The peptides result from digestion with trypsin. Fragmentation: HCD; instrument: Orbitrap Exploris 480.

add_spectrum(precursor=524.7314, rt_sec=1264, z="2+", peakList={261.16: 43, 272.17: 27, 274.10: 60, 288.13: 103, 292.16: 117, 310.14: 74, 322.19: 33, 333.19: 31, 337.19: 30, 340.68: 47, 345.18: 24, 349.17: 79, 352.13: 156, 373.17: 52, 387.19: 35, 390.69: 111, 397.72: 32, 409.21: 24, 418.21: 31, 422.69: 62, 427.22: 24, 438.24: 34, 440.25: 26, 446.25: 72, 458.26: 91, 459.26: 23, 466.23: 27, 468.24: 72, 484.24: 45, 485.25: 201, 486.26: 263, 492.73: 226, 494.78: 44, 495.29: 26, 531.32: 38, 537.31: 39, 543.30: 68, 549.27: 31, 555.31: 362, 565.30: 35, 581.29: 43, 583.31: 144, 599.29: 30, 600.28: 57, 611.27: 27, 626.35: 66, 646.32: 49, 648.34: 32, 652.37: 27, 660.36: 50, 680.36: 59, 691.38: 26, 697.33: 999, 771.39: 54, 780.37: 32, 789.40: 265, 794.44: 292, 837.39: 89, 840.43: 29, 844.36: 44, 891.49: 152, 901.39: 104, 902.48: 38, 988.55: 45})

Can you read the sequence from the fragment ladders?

At charge 2+, a precursor m/z of 524.7314 gives a neutral mass of 1047.448 Da.

y series (read from the C-terminus; start 19.018, water plus a proton):
y2 322.19: +303.17 = a mass that would fit F + R
y3 485.25: +163.06 = Y
y4 600.28: +115.03 = D
y5 697.33: +97.05 = P
y6 844.36: +147.03 = M(+15.99)
y7 901.39: +57.03 = G
The gap from the last y ion to the whole peptide (MH+) is 147.07, which corresponds to F

These singly charged ions give only part of the sequence: FGM(+15.99)PDY<gap 303.17>.

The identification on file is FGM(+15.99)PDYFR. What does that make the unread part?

303.17: FR, 303.170 by calculation
The peptide's calculated mass is 1047.448 Da.

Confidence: near certain, 99%
Fragment annotation: b3-CH4SO at 288.13, y2 at 322.19, y5^2 at 349.17, b3 at 352.13, y6-CH4SO^2 at 390.69, y6^2 at 422.69, y3 at 485.25, precursor-CH4SO^2 at 492.73, y4 at 600.28, y5 at 697.33, y6-CH4SO at 780.37, y7-CH4SO at 837.39, y6 at 844.36, y7 at 901.39